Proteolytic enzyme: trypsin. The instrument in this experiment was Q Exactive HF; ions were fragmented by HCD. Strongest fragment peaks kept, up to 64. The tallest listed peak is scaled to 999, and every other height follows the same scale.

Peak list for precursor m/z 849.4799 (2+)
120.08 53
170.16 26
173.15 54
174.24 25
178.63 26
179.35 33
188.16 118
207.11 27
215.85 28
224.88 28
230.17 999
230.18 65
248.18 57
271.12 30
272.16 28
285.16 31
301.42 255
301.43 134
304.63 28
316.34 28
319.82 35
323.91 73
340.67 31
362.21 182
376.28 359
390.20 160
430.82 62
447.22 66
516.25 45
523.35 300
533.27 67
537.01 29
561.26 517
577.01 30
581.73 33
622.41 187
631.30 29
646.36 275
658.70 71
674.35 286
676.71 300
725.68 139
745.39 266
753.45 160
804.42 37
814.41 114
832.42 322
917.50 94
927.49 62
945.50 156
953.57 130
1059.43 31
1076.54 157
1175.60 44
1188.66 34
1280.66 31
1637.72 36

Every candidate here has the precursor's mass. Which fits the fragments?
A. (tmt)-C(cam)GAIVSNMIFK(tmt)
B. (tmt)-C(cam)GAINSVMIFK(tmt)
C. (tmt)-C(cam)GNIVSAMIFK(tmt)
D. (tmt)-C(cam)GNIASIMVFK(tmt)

Answer: D
Matched b and y fragment ions: 5 for A, 8 for B, 7 for C and 14 for D.

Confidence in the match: almost certain
Peak annotations:
120.08	F immonium
230.17	tag ion
272.16	internal IAS
285.16	internal GNI
362.21	a1
376.28	y1
390.20	b1
447.22	b2
523.35	y2
533.27	a3
561.26	b3
622.41	y3
646.36	a4
674.35	b4
745.39	b5
753.45	y4
804.42	a6
814.41	b6-H2O
832.42	b6
917.50	a7
927.49	b7-H2O
945.50	b7
953.57	y6
1076.54	b8
1175.60	b9